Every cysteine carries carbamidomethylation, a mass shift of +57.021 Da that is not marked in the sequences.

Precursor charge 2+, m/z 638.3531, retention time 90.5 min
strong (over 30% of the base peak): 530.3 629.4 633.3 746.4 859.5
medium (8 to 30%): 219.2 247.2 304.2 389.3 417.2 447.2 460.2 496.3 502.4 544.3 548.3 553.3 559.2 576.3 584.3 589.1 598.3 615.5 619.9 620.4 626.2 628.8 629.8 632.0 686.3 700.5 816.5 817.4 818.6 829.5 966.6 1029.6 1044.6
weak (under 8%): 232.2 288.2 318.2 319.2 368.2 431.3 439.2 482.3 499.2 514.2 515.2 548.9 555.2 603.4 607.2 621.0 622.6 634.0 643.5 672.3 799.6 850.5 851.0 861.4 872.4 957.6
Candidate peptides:
#1 VFGILLGEQSGR (prob. 99%)
Modifications: none
Elemental formula: C57H94N16O17
Calculated mass: 1274.6983 Da
Error: -5.2 ppm
Intensity explained: 60%
Cleavages seen: 10 of 11
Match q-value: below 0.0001
From protein: COP9 signalosome complex subunit 6 (AB1Y20_009754, A0AB34K2I0)
Protein positions: 65-76
Order not fixed by the main ion series: G11-R12
Identified fragments: 219.2 = a_2+, 232.2 = y_2+, 247.2 = b_2+, 304.2 = b_3+, 319.2 = y_3+, 389.3 = a_4+, 417.2 = b_4+, 447.2 = y_4+, 502.4 = a_5+, 530.3 = b_5+, 559.2 = y_5-NH3+, 576.3 = y_5+, 589.1 = y_11++, 629.4 = precursor-H2O++, 633.3 = y_6+, 643.5 = b_6+, 700.5 = b_7+, 746.4 = y_7+, 829.5 = b_8+, 859.5 = y_8+, 957.6 = b_9+, 1029.6 = y_10+, 1044.6 = b_10+

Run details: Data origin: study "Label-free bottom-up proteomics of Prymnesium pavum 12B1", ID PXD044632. Sample species: Prymnesium parvum. Sample conditions: strain: 12B1; material: lyophilized cell pellet; extract: tryptic peptides (urea/SDS lysate). Digestion enzyme: trypsin. MS instrument: Orbitrap Fusion | fragmentation: CID. MS2 resolution: low (0.5 m/z tolerance).